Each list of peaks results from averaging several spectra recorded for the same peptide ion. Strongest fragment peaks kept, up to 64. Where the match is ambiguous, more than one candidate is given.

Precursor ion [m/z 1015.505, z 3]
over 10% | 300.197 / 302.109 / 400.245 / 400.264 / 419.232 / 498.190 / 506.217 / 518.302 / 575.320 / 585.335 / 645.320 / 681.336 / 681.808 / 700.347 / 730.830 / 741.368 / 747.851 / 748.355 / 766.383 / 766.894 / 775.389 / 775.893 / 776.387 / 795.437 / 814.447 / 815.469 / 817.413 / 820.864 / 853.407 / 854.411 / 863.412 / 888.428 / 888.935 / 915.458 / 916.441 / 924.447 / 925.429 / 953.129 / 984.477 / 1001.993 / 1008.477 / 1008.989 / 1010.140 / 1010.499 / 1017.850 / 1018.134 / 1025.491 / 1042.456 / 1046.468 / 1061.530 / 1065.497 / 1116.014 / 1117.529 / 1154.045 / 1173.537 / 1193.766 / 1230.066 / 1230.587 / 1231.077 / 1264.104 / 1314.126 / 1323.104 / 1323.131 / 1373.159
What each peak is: y3 +PFR = 419.232, y4 +V = 518.302, y5 +G = 575.320, y7 +DY = 853.407, y8 +A = 924.447, y9 +T = 1025.491, y14^2 = 747.851, y19^2 = 1008.477, y23^2 = 1230.587, y25^2 +VW = 1373.159, b3 +SVL = 300.197, b5 +VW = 585.335, b6 +D = 700.347, b14^2 = 775.893, b16^2 +PE = 888.935, b19^2 +SGV = 1010.499, b22^2 +TAD = 1154.045, b24^2 +YG = 1264.104, b7-H2O = 795.437, b14-H2O^2 = 766.894, b19-NH3^2 = 1001.993, int(WD) = 302.109, y14^2 isotope = 748.355, b14^2 isotope = 776.387, y7 isotope = 854.411, y19^2 isotope = 1008.989, y23^2 isotope = 1231.077
Ranking:
1) SVLVWDLTN(deam)PVHSTPESGVTADYGVPFR [90%]
Elemental formula: C138H206N34O44

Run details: Sample origin: Zea mays. These are CID spectra.